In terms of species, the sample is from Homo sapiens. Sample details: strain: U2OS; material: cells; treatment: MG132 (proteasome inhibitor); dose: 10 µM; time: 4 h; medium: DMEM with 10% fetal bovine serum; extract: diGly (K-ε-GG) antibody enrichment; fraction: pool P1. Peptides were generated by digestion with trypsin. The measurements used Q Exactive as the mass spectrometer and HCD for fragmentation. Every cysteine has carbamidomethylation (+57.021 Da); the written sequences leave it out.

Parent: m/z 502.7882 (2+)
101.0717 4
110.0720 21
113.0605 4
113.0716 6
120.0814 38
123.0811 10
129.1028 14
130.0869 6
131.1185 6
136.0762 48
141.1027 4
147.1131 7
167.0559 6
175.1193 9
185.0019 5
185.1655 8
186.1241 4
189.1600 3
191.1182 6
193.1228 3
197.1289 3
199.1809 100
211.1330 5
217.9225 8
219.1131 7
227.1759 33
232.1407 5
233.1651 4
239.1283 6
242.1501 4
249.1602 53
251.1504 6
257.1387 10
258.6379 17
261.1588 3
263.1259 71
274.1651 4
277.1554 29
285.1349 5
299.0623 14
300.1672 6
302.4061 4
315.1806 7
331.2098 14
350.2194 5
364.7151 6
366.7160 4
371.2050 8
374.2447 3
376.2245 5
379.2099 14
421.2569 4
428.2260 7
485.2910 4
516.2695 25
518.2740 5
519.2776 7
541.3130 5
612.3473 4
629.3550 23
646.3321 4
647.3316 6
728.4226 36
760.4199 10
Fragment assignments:
175.1193 y1 +R
232.1407 y2 +G
379.2099 y3 +F
516.2695 y4 +H
258.6379 y4(2+)
629.3550 y5 +L
315.1806 y5(2+)
728.4226 y6 +V
364.7151 y6(2+)
421.2569 y7(2+) +I
277.1554 b2 +YI
376.2245 b3 +V
249.1602 a2
251.1504 internal LH
257.1387 internal HF-28
285.1349 internal HF
350.2194 internal VLH
110.0720 immonium H
120.0814 immonium F
136.0762 immonium Y
Peptide matches:
* YIVLHFGR 99%
Mods: none
Chemical formula: C49H73N13O10
Cleavages seen: 7 of 7
Taxon: Homo sapiens
Neutral mass: 1003.562 Da